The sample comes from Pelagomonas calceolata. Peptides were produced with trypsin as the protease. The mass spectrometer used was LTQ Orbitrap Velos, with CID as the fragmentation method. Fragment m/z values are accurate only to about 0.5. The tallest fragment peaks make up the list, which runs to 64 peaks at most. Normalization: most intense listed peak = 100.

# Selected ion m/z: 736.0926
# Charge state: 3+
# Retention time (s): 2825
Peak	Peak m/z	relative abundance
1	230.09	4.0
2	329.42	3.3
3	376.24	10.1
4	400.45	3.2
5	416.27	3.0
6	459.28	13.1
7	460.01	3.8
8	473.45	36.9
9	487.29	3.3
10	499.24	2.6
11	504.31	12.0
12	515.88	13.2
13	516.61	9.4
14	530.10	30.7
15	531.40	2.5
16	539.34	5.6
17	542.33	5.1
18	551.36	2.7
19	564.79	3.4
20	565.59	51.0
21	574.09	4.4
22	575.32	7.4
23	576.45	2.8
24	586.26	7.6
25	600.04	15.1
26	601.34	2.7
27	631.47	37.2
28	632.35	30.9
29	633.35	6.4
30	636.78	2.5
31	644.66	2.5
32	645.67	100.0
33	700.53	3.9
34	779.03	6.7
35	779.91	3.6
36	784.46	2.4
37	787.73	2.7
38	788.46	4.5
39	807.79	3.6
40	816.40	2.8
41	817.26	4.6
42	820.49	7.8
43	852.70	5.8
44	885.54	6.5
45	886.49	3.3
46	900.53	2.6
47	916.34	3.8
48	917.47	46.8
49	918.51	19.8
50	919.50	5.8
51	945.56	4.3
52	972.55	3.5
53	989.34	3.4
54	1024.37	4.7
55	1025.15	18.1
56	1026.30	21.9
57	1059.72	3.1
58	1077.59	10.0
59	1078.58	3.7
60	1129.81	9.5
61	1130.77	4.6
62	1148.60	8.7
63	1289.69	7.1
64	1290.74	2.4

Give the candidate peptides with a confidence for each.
{"(+229.16)-MK(+229.16)LNIAC(+57.02)PSTGAQK(+229.16)": "confident, 99%"}

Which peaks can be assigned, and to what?
y1	376.24
b3(2+)	416.27
y7(2+)	459.28
b4(2+)	473.45
y2-17	487.29
y2	504.31
b5(2+)	530.10
y8(2+)	539.34
b6(2+)	565.59
y3	575.32
y3 isotope	576.45
y10(2+)	631.47
y4	632.35
y4 isotope	633.35
b7(2+)	645.67
b2-18	700.53
b11(2+)	816.40
y6	820.49
y7	917.47
y7 isotope	918.51
b4	945.56
y8	1077.59
y8 isotope	1078.58
b6	1129.81
b6 isotope	1130.77
y9	1148.60
b7	1289.69
b7 isotope	1290.74